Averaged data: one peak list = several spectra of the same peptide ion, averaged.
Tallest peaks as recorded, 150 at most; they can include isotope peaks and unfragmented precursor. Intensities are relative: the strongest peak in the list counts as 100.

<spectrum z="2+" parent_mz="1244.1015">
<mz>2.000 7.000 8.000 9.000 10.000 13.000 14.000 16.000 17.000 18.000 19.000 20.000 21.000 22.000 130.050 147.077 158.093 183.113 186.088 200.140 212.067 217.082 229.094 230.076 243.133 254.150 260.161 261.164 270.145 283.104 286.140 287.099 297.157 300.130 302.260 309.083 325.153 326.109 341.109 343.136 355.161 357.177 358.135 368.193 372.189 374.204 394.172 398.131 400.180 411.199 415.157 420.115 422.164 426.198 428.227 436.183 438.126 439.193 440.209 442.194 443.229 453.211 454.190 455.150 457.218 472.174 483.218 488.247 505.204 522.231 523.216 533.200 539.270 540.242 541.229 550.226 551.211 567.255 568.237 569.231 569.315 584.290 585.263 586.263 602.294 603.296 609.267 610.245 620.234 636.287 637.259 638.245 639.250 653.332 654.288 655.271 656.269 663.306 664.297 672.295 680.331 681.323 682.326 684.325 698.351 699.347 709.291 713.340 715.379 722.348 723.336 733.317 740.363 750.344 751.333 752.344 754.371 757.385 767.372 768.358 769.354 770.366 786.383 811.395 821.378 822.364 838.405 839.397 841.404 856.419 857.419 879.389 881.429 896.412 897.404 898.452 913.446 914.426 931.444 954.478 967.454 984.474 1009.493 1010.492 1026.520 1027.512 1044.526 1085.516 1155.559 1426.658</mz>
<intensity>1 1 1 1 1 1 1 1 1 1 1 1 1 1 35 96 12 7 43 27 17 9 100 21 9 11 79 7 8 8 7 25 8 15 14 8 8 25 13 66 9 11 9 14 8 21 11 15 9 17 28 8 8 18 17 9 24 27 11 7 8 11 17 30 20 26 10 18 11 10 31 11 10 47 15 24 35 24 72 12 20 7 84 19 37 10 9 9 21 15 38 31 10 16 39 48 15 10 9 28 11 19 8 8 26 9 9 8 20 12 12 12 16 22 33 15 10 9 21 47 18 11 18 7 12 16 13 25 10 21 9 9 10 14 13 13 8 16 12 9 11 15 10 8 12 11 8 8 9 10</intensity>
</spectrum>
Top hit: NANDGISLAQTTEGALSEINNNLQ (high, 99%)
Modifications: none
Chemical formula: C101H167N31O42
Explained intensity: 54%
Bond coverage: 16 of 23
Assigned peaks: y1-17 130.050, y1 147.077, a2 158.093, b2 186.088, internal SE 217.082, internal NN 229.094, internal ND 230.076, y2-17 243.133, y2 260.161, y2 isotope 261.164, b3-17 283.104, internal DGI 286.140, internal NDG 287.099, b3 300.130, internal NNN 343.136, y3-17 357.177, internal ANDG 358.135, y3 374.204, b4-17 398.131, internal NDGI 400.180, b4 415.157, b5-17 455.150, y4 488.247, b6-18 567.255, b6-17 568.237, b6-17 isotope 569.231, b6 585.263, b6 isotope 586.263, y5 602.294, y5 isotope 603.296, b7-18 654.288, b7-17 655.271, b7-17 isotope 656.269, b7 672.295, y6-17 698.351, y6-17 isotope 699.347, y6 715.379, b8-18 767.372, b8-17 768.358, b8-17 isotope 769.354, b8-17 2nd isotope 770.366, b9-18 838.405, b9-17 839.397, b9 856.419, b9 isotope 857.419, y8-18 913.446, y8-17 914.426, y8 931.444, b10-17 967.454, b10 984.474, y9-18 1026.520, y9-18 isotope 1027.512, y9 1044.526, b11 1085.516, y11-17 1155.559, b15-17 1426.658

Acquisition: The material is from Escherichia coli. Fragmentation was carried out by HCD.